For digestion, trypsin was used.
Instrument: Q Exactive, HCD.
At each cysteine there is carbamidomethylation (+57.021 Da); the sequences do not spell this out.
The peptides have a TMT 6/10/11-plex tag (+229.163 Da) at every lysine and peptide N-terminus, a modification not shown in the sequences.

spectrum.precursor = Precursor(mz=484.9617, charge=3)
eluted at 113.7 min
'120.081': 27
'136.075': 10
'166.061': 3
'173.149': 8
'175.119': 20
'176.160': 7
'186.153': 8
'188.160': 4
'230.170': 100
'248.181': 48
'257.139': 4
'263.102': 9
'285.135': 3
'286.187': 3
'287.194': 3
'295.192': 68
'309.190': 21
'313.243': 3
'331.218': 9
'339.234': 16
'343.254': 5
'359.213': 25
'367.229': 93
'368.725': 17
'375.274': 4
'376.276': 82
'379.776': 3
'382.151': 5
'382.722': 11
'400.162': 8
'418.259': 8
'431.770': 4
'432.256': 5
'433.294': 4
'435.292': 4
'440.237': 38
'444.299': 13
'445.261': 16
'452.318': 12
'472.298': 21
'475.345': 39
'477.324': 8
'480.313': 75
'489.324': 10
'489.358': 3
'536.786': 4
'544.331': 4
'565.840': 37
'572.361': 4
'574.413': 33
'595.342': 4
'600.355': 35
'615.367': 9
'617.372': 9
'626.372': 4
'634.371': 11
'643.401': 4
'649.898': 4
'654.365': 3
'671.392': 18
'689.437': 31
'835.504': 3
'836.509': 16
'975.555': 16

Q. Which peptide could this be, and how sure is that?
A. HIHFDVVK (99%)

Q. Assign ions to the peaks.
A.
mz,ion
230.170,tag ion
367.229,b1
376.276,y1
480.313,b2
475.345,y2
440.237,b5^2
574.413,y3
689.437,y4
120.081,imm. F
309.190,b3^2
339.234,a1
836.509,y5
452.318,a2
382.722,b4^2
617.372,b3
263.102,internal FD
400.162,internal HFD
257.139,internal HF-CO
285.135,internal HF

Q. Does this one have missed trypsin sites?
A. No site was missed.